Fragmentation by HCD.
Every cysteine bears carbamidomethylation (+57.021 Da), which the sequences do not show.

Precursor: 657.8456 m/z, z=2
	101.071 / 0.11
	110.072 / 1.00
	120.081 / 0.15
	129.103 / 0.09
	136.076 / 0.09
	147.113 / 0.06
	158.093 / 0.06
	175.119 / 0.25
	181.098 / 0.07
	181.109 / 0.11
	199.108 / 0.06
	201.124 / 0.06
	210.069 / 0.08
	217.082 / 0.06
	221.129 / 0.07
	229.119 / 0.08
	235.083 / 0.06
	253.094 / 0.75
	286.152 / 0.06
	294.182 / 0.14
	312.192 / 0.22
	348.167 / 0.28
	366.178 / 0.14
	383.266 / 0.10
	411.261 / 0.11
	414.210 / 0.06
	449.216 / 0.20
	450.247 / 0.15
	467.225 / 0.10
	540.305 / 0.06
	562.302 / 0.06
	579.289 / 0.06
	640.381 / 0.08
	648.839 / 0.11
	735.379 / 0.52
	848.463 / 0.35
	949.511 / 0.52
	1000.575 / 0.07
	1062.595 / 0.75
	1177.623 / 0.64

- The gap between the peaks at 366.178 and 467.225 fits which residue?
  The match is threonine (T): gap 101.047, residue mass 101.048.

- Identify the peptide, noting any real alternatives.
  HDLTIGVEFGAR (almost certain, 99%)

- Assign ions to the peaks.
  imm. H 110.07, imm. F 120.08, y(1)-17 158.09, y(1) 175.12, internal DL-28 201.12, internal DL 229.12, b(2)-18 235.08, b(2) 253.09, y(3)-17 286.15, b(3)-18 348.17, b(3) 366.18, b(4)-18 449.22, y(4) 450.25, b(4) 467.23, b(5)-18 562.30, y(5) 579.29, parent-18^2 648.84, y(7) 735.38, y(8) 848.46, y(9) 949.51, y(10) 1062.60, y(11) 1177.62

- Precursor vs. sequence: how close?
  The computed m/z is 657.8437; the error is therefore +2.9 ppm.

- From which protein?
  Ras-related protein Rab-2A (RAB2A, P61019), residues 35 to 46 (shared; other genes: 1).